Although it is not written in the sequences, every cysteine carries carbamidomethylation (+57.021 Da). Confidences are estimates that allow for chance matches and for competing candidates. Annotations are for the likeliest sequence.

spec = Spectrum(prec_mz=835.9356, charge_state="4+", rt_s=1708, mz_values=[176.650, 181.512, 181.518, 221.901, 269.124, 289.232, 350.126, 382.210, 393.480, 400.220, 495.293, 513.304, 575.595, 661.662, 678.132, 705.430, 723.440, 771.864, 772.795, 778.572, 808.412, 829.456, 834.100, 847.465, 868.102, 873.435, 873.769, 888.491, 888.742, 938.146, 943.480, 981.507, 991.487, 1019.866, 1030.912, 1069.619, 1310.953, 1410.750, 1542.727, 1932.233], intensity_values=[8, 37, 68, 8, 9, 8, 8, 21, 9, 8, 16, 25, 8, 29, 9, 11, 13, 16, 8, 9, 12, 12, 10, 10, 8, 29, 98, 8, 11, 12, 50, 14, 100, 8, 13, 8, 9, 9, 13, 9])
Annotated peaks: [(269.124, "b3-H2O"), (382.210, "b4-H2O"), (400.220, "b4"), (495.293, "b5-H2O"), (513.304, "b5"), (705.430, "b7-H2O"), (723.440, "b7"), (771.864, "y13++"), (873.435, "y23+++"), (943.480, "y25+++"), (991.487, "y17++"), (1542.727, "y13")]
Call: GQTLLPLPPQNTVPTLQPEQSMHSLKDQDK
Posterior probability: 60%
Alternative assignments: none of these (40%)
Neutral mass: 3339.713 Da

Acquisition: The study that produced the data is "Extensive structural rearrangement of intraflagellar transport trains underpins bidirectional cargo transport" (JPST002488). Species: Chlamydomonas reinhardtii. Sample details: strain: CC-4422 (dhc1b-3, mt+); genotype: dhc1b-3 temperature-sensitive dynein-2 heavy chain mutant; material: cilia; treatment: 34 °C for 10 hours, in situ DSSO cross-linking; medium: Tris-acetate-phosphate (TAP); extract: DSSO cross-linked peptides, size exclusion chromatography fraction; fraction: SEC B2. Digest: trypsin. The instrument in this experiment was Orbitrap Eclipse.